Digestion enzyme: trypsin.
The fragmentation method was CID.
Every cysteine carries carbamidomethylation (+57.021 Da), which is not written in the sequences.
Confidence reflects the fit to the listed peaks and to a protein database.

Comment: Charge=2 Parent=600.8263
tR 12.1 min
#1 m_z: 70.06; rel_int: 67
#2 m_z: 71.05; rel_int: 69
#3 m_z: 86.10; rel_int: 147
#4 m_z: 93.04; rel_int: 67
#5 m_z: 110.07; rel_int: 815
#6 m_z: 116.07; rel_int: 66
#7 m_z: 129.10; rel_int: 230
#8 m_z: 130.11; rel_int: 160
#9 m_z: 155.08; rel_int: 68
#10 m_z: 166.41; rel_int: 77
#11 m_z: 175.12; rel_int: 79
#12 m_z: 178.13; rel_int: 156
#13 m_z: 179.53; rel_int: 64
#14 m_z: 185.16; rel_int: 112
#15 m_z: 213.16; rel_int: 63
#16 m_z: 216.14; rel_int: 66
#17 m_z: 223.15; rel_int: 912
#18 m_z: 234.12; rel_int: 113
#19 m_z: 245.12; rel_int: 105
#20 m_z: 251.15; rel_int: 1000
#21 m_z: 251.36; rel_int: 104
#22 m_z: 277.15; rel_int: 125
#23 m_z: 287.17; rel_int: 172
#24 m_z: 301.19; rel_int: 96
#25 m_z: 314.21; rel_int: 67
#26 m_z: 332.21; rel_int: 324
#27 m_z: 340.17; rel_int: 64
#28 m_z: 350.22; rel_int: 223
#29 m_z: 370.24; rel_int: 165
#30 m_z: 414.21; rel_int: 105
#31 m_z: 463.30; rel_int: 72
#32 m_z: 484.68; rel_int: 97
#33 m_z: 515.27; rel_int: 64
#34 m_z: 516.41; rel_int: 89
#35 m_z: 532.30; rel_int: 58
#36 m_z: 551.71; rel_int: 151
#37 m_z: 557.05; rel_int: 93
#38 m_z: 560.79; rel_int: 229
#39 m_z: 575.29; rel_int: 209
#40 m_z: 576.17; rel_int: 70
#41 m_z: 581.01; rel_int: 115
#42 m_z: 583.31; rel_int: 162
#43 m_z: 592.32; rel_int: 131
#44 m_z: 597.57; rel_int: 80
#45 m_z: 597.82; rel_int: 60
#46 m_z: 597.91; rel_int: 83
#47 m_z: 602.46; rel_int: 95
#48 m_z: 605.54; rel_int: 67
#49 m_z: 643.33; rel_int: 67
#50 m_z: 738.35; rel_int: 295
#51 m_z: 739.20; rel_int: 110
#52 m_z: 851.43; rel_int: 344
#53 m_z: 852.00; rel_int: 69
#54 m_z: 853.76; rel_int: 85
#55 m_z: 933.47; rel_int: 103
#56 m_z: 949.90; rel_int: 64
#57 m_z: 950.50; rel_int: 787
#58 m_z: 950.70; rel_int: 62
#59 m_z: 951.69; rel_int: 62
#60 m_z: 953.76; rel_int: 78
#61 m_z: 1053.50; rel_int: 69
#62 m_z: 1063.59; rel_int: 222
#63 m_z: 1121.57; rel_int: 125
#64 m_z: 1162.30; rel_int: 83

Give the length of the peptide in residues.
10 residues long.

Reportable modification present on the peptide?
The answer is no.

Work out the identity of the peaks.
175.12 y1 +R, 575.29 y5, 738.35 y6 +Y, 851.43 y7 +I, 950.50 y8 +V, 1063.59 y9 +L, 532.30 y9(2+), 251.15 b2 +HL, 350.22 b3 +V, 463.30 b4 +I, 933.47 y8-NH3, 332.21 b3-H2O, 223.15 a2, 592.32 parent-NH3(2+), 277.15 int IY, 86.10 immonium L/I, 110.07 immonium H

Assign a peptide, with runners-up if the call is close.
HLVIYTNQGR
Probability correct: 99%

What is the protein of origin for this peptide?
Jacalin-type lectin domain-containing protein (A0A3Q2GVZ5), residues 97 to 106.

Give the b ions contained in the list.
b2, b3 and b4.

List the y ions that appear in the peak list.
y1, y5, y6, y7, y8 and y9.

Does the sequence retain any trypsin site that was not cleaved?
No, none.